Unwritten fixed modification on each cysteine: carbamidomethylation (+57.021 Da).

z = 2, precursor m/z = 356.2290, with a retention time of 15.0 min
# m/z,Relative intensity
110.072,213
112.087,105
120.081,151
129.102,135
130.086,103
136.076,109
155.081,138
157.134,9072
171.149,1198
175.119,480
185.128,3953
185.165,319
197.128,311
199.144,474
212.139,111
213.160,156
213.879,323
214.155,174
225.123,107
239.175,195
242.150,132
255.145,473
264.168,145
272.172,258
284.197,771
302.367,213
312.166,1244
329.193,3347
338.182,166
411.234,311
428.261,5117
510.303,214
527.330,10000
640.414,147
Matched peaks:
175.12: y1 +R
272.17: y2 +P
329.19: y3 +G
428.26: y4 +V
527.33: y5 +V
264.17: y5^2
640.41: y6 +I
185.13: b2 +AI
284.20: b3 +V
255.15: y2-NH3
312.17: y3-NH3
411.23: y4-NH3
510.30: y5-NH3
157.13: a2
155.08: int GP
171.15: int VV-CO
185.17: int IV-CO
199.14: int VV
213.16: int IV
112.09: Imm-R-NH3
Match: AIVVGPR - confident
Chemical formula: C32H58N10O8
Calculated mass: 710.4439 Da
Mass error: -0.6 ppm
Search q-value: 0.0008
Precursor neutral mass: 710.443 Da
Residues whose order the peaks leave open: none

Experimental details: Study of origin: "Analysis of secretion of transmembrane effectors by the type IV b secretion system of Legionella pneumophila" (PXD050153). Source species: Legionella pneumophila. The digesting enzyme was trypsin. Spectra were acquired by HCD fragmentation; the instrument was Q Exactive.